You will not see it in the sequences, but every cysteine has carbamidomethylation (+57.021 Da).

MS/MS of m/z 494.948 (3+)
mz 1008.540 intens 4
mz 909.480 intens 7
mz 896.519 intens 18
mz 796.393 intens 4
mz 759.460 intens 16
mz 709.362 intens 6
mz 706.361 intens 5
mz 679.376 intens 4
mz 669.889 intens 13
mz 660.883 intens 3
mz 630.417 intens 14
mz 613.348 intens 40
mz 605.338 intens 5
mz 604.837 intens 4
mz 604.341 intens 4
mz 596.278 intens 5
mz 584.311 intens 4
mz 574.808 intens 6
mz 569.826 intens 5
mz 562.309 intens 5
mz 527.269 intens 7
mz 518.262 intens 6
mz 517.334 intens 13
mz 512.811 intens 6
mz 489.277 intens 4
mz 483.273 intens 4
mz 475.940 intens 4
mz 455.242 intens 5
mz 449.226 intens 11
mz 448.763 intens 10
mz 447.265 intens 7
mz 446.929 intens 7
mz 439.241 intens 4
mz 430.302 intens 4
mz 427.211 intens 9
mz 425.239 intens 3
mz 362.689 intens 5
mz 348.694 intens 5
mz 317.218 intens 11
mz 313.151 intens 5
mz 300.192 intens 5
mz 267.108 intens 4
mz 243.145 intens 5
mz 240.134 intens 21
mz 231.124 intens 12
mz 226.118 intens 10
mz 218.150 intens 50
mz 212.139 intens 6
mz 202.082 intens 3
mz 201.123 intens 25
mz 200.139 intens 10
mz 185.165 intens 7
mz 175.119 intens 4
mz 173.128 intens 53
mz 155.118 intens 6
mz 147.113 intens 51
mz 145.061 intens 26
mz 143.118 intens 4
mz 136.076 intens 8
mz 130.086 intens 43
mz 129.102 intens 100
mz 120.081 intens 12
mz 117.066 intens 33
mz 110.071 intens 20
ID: GSLSNKHELSLVAK [firm]
Molecular formula: C64H111N19O21
Monoisotopic mass: 1481.8202 Da
Explained intensity: 76%
Backbone bonds with an ion: 13 of 13
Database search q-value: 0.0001
Neutral mass: 1481.822 Da
Fragment ions: H immonium 110.071 | a2 117.066 | y1-H2O 129.102 | y1-NH3 130.086 | b2 145.061 | y1 147.113 | y2-H2O 200.139 | y2-NH3 201.123 | int. SN 202.082 | y2 218.150 | b3-H2O 240.134 | int. NK 243.145 | int. HE 267.108 | y3-NH3 300.192 | y3 317.218 | b7++ 362.689 | b8++ 427.211 | y4 430.302 | y12+++ 446.929 | y12+++ 13C 447.265 | y8++ 448.763 | y13+++ 475.940 | y9++ 512.811 | y5 517.334 | b10-H2O++ 518.262 | b10++ 527.269 | y10++ 569.826 | b11-H2O++ 574.808 | y11-H2O++ 604.341 | y11-NH3++ 604.837 | y11-NH3++ 13C 605.338 | y11++ 613.348 | y6 630.417 | y12-H2O++ 660.883 | y12++ 669.889 | b7-H2O 706.361 | y7 759.460 | y8 896.519

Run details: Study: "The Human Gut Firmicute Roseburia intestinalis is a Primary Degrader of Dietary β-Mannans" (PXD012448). Taxonomy: Roseburia intestinalis L1-82. The sample: strain: L1-82; genome: PRJNA30005; medium: YCFA with 0.5% glucose; time: mid-exponential phase. Proteolysis: trypsin. How were the spectra acquired? On Q Exactive, using HCD.